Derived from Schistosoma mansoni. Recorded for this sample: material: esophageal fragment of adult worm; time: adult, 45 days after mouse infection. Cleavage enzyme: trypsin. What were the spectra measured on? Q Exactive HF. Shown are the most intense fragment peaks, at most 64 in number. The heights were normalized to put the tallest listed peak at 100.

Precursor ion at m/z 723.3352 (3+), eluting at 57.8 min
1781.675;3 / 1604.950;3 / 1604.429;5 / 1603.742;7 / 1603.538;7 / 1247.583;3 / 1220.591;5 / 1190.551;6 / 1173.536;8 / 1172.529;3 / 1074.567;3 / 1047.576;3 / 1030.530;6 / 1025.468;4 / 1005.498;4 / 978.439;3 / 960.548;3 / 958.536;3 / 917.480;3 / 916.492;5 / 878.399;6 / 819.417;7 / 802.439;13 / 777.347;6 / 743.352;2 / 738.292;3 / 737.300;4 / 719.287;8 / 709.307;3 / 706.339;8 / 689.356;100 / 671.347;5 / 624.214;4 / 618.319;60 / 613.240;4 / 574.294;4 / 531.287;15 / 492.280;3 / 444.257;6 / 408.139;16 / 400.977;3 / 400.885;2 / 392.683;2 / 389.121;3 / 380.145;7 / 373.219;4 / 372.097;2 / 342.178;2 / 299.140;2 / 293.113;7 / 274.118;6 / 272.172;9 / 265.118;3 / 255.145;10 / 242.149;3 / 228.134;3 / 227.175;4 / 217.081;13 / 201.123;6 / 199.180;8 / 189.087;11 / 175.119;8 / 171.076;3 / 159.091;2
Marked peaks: 175.119 [y1] | 189.087 [a2] | 199.180 [internal LL-CO] | 217.081 [b2] | 227.175 [internal LL] | 228.134 [internal NL] | 242.149 [internal LQ] | 255.145 [y2-NH3] | 265.118 [internal EY-CO] | 272.172 [y2] | 293.113 [internal EY] | 342.178 [internal NNL] | 373.219 [y3] | 380.145 [b3] | 389.121 [internal C(+57.02)NN] | 408.139 [internal YED] | 444.257 [y4] | 531.287 [y5] | 618.319 [y6] | 624.214 [b5] | 671.347 [y7-H2O] | 689.356 [y7] | 709.307 [a6] | 719.287 [b6-H2O] | 737.300 [b6] | 802.439 [y8] | 916.492 [y9] | 978.439 [b8] | 1030.530 [y10] | 1173.536 [y11-NH3] | 1190.551 [y11]
First choice: SEYEDLLQC(+57.02)NNLASSATPR
Match probability: 0.99
Also possible: -
Modified residues: carbamidomethylation on C9
Elemental formula: C89H142N26O35S
Calculated monoisotopic mass: 2166.9852 Da
Mass error: -0.6 ppm
Share of listed intensity explained: 73%
Neutral mass: 2166.984 Da
Another precursor seems to contribute: SWFFTSQDSGQR, charge 2, m/z 723.32; its peaks: 274.118 [b2] | 777.347 [y7] | 878.399 [y8] | 1025.468 [y9] | 1172.529 [y10]